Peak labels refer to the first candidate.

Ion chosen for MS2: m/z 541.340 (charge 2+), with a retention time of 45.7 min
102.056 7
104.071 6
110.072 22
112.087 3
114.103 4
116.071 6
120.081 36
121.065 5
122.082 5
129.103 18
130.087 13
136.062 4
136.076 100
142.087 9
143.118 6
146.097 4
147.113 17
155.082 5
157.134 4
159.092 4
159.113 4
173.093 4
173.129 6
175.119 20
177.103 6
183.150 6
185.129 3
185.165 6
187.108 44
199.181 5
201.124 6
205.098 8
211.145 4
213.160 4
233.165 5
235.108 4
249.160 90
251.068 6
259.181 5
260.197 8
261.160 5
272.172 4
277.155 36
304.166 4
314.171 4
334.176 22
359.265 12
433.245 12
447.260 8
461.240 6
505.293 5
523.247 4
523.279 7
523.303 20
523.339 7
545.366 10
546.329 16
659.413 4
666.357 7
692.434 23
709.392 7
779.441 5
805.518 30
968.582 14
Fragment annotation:
  147.113 y1
  260.197 y2
  359.265 y3
  545.366 y4
  692.434 y5
  805.518 y6
  968.582 y7
  277.155 b2
  129.103 y1-H2O
  130.087 y1-NH3
  249.160 a2
  185.165 int VL-CO
  213.160 int VL
  233.165 int IF-CO
  261.160 int IF
  334.176 int FK[+58.0055]
  433.245 int FK[+58.0055]V
  447.260 int IFK[+58.0055]
  546.329 int IFK[+58.0055]V
  120.081 immonium F
  136.076 immonium Y
Best candidate: IYIFK[+58.0055]VLK
Confidence: unlikely
Alternatives: LYIFK[+58.0055]VLK [unlikely]
I/L variants: identical fragment masses.
Precursor neutral mass: 1080.665 Da

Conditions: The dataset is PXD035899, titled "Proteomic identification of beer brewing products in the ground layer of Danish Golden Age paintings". Recorded for this sample: material: painting ground layer (canvas). Digestion enzyme: trypsin. Spectra from Q Exactive HF, fragmentation method HCD.